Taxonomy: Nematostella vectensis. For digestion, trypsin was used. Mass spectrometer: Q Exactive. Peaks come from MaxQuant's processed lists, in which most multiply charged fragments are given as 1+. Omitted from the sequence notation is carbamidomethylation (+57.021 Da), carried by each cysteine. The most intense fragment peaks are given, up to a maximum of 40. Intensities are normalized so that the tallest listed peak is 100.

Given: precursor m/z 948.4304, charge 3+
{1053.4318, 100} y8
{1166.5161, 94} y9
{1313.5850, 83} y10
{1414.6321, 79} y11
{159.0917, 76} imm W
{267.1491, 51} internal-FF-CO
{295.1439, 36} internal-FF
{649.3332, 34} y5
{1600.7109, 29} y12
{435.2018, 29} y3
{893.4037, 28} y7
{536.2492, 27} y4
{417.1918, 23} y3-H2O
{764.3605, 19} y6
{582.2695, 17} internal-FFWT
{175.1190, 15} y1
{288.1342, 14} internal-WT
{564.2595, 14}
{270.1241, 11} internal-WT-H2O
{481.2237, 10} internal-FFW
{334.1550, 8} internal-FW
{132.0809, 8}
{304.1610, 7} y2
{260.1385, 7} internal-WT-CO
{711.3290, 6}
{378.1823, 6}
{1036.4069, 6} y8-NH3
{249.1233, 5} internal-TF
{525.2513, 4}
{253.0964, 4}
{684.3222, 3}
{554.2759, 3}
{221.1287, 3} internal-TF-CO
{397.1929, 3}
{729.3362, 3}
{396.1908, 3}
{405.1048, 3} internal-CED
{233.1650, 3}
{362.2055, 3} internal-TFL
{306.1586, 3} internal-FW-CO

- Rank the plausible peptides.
  STYPAGDTRFFWTFLCEDLTMER
Confidence: 0.99

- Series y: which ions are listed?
  y1, y2, y3, y4, y5, y6, y7, y8, y9, y10, y11 and y12.

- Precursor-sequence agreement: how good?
  The theoretical value, m/z 948.4316, yields a relative error of -1.3 ppm.

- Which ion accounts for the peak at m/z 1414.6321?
  The identity of the m/z 1414.6321 peak is y11: the last 11 residues (TFLCEDLTMER), charge 1+.

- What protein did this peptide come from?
  Uncharacterized protein (NEMVEDRAFT_v1g243058, A7S5T2), residues 117 to 139.